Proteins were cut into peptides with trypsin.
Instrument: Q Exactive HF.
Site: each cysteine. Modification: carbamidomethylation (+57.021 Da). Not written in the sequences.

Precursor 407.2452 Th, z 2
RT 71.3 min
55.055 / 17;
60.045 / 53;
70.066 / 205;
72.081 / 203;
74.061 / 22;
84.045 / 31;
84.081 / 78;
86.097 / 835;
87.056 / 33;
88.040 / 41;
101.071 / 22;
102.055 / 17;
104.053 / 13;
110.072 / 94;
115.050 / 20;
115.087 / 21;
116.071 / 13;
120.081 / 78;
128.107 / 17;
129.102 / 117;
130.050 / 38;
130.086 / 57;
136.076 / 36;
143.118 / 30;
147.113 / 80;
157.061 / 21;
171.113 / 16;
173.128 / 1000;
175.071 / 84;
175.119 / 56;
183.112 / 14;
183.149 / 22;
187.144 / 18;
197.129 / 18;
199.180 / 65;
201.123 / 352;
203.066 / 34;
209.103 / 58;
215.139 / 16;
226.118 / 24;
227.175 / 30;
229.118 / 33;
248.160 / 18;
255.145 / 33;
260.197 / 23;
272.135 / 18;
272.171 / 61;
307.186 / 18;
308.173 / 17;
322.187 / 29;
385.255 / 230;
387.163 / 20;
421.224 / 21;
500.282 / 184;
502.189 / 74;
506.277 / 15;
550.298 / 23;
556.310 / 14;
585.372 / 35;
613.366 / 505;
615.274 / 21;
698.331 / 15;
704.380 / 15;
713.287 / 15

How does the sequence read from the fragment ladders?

Precursor neutral mass is 812.476 Da (m/z 407.2452, charge state 2+).

Beginning at water plus a proton (19.018), read the y ions from the C-terminus:
y1 175.119: +156.101 = R
y2 272.171: +97.052 = P
y3 385.255: +113.084 = L/I
y4 500.282: +115.027 = D
y5 613.366: +113.084 = L/I
Mass difference, last y ion to MH+: 200.12 = a mass that would fit L/I + S, or T + V

Sequence with mass gaps: [200.12]LDLPR. L = Leu or Ile.

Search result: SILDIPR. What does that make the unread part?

200.12 Da is SI, whose residues add up to 200.116.
Calculated mass 812.476 Da; observed 812.476 Da.

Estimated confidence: 0.99
Peaks accounted for: 60.05 a1, 70.07 P immonium, 86.10 L/I immonium, 88.04 D immonium, 173.13 a2, 175.12 y1, 183.11 b2-H2O, 199.18 int(IL-CO), 201.12 b2, 227.18 int(IL), 229.12 int(LD), 255.15 y2-NH3, 272.17 y2, 307.19 y5^2+, 385.26 y3, 500.28 y4, 613.37 y5